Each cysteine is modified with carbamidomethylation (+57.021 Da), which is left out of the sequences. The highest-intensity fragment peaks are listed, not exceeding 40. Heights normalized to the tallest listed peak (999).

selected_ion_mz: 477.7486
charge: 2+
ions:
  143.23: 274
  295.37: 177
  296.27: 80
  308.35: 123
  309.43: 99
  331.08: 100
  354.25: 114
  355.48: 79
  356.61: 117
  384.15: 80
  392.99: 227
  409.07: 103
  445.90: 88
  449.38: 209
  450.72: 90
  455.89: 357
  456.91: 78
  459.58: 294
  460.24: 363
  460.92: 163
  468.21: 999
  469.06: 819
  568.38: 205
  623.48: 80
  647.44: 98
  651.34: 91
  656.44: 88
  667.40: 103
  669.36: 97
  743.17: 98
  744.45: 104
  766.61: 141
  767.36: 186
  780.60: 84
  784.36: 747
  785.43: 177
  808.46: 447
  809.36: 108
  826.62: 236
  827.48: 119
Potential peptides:
1. GLDTTIGQK + a sodium ion in place of a proton (+21.982 Da) (site open) - good
Assignments:
m/z 647.44: y6
m/z 784.36: y7
m/z 392.99: y7 2+
m/z 449.38: y8 2+
m/z 308.35: b3
m/z 409.07: b4
m/z 623.48: b6
m/z 808.46: b8
m/z 767.36: y7-NH3
m/z 143.23: a2
m/z 785.43: y7 iso1
m/z 809.36: b8 iso1

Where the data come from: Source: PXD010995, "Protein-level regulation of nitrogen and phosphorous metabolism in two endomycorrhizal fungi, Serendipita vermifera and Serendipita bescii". The sample was taken from Serendipita vermifera MAFF 305830. Peptides were generated by digestion with trypsin. Expect fragment mass errors of up to 0.5 m/z.